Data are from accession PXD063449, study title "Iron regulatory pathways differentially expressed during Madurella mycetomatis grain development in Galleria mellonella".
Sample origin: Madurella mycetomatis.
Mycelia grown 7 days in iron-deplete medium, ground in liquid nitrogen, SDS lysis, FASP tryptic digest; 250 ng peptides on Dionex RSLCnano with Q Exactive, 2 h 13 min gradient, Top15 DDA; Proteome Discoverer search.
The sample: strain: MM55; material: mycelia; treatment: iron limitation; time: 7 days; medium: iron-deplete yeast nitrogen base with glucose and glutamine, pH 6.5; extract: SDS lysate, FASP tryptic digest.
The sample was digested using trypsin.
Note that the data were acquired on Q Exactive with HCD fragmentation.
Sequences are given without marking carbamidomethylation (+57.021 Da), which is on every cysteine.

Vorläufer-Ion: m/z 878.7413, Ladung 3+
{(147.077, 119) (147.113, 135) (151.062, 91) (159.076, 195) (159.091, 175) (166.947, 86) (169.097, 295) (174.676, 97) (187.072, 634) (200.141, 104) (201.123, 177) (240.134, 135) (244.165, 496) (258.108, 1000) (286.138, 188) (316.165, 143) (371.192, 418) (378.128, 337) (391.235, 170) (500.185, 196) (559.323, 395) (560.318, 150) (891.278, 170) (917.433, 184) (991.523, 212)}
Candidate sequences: {"DAALVYYCDNETVEGVEFPAFPK": "fairly confident, 90%"}
Mods: only the fixed ones
Calculated mass: 2633.1996 Da
Error: +0.9 ppm
Explained intensity: 71%
Cleavages seen: 8 of 22
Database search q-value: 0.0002
Precursor neutral mass: 2633.202 Da
Termini: one end was not made by the enzyme
Annotation:
y1: 147.11
a2: 159.08
internal-PA: 169.10
b2: 187.07
internal-TV: 201.12
y2: 244.17
b3: 258.11
internal-VEG: 286.14
internal-FPA: 316.17
b4: 371.19
y3: 391.24
y5: 559.32
y9: 991.52